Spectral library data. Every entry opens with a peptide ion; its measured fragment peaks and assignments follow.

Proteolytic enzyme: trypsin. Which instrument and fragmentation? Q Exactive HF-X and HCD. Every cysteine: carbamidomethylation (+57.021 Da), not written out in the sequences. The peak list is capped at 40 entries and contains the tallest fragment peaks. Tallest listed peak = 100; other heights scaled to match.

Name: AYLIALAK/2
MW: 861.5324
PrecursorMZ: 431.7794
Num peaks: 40
120.083 13
129.104 35 y1-H2O+
130.088 5 y1-NH3+
136.078 79 imm(Y)
147.115 17 y1+
173.131 7
175.122 6
185.131 7 internal-IA
185.167 7
197.168 4
199.183 9 internal-LI-CO
201.126 12 y2-NH3+
207.116 100 a2+
215.142 6
218.153 17 y2+
227.178 7 internal-LI
231.174 7
235.111 35 b2+
243.137 4
244.169 5
249.163 6
256.170 4 internal-ALA
262.142 4
298.216 23 internal-LIA
319.166 4
331.238 13 y3+
343.238 4
347.234 4
348.198 5 b3+
369.254 10 internal-IALA
402.277 27 y4+
411.303 4 internal-LIAL
474.288 6
494.305 5
515.362 31 y5+
621.358 29
628.448 60 y6+
650.363 6
734.445 22
791.510 5 y7+
ID confidence: almost certain, 99%

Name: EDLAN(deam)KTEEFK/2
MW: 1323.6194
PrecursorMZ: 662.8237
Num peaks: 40
120.083 8 imm(F)
129.104 29 y1-H2O+
130.088 10 y1-NH3+
147.115 27 y1+
201.126 7
217.086 5 a2+
230.153 14
243.112 9
245.080 41 b2+
248.164 96
263.072 6
282.149 8
294.185 20 y2+
310.180 7
316.118 100
340.155 6 b3-H2O+
347.233 22
353.188 10
358.166 7 b3+
387.193 10 b7++
415.188 30 internal-DLAN(deam)
417.167 5
418.271 33
484.246 5 y8++
498.227 6
516.237 19 b9++
540.790 18 y9++
547.316 19
598.307 5 y10++
644.337 12
645.318 10
653.328 9 y5+
653.821 35 p-H2O++
778.404 16
781.420 7 y6+
896.446 11 y7+
925.474 12
930.470 7
967.485 15 y8+
1031.467 6 b9+
ID confidence: almost certain, 99%

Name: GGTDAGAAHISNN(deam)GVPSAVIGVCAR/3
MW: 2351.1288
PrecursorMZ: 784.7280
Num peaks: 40
114.392 4
157.099 8 internal-GV
167.084 6 internal-PS-H2O
175.122 4 y1+
185.095 13 internal-PS
238.121 16 internal-PSA-H2O
256.132 24 internal-PSA
313.118 4 b4-H2O+
327.207 16
355.202 28 internal-VPSA
402.166 5 b5+
406.192 8 y3+
468.286 11 internal-PSAVI
505.262 10 y4+
515.286 66 y10++
562.284 67 y5+
603.765 5 b14-H2O++
604.264 5 b14-NH3++
612.777 5 b14++
639.305 4
653.301 5 b15-H2O++
675.369 60 y6+
738.324 7 b9+
774.439 26 y7+
789.871 4 b18++
823.385 4
845.477 20 y8+
851.412 12 b10+
922.451 4
932.509 19 y9+
993.481 4
1011.556 4 y10-H2O+
1029.564 100 y10+
1052.487 4 b12+
1167.506 4
1224.539 21 b14+
1295.617 12 a15+
1305.610 5 b15-H2O+
1306.592 5 b15-NH3+
1323.609 51 b15+
ID confidence: highly likely, 95%

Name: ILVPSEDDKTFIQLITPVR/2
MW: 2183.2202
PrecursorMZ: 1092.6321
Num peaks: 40
103.331 3
121.393 5
129.104 5
133.088 3
175.121 7 y1+
199.183 10 a2+
227.178 37 b2+
272.175 100
300.921 3
326.247 4 b3+
371.246 7 y3+
374.161 3
429.165 4 internal-PSED
431.182 5
472.294 10 y4+
544.194 7 internal-PSEDD
585.376 3 y5+
672.290 5 internal-PSEDDK
698.472 4 y6+
826.526 6 y7+
848.946 5
921.011 4 y16-H2O++
930.011 83 y16++
931.002 7
939.609 3 y8+
977.548 3
979.546 18 y17++
1033.497 2
1036.089 2 y18++
1049.008 3
1075.032 2
1084.043 5
1086.679 4 y9+
1187.735 6 y10+
1315.831 5 y11+
1430.863 3 y12+
1545.889 3 y13+
1693.843 2
1859.023 11 y16+
1859.999 6
ID confidence: almost certain, 99%

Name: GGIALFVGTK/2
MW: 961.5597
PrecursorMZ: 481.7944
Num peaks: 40
101.073 10
110.073 14
120.083 34 imm(F)
129.104 40 y1-H2O+
130.088 22 y1-NH3+
136.078 40
143.120 8
147.115 36 y1+
157.136 13 internal-IA-CO
173.131 80
185.131 13 internal-IA
185.167 26
187.110 18
199.183 7
200.142 15 a3+
201.126 15
207.115 23
218.153 11
221.132 7
228.137 44 b3+
232.143 8
235.113 7
246.184 7
248.164 7 y2+
261.162 9 internal-LF
271.180 10 a4+
299.176 23 b4+
300.930 8
305.186 37 y3+
332.201 10 internal-ALF
384.268 7
404.256 24 y4+
412.714 6
551.326 49 y5+
621.364 15
664.412 59 y6+
735.450 100 y7+
749.427 8
750.420 9
911.490 10
ID confidence: almost certain, 99%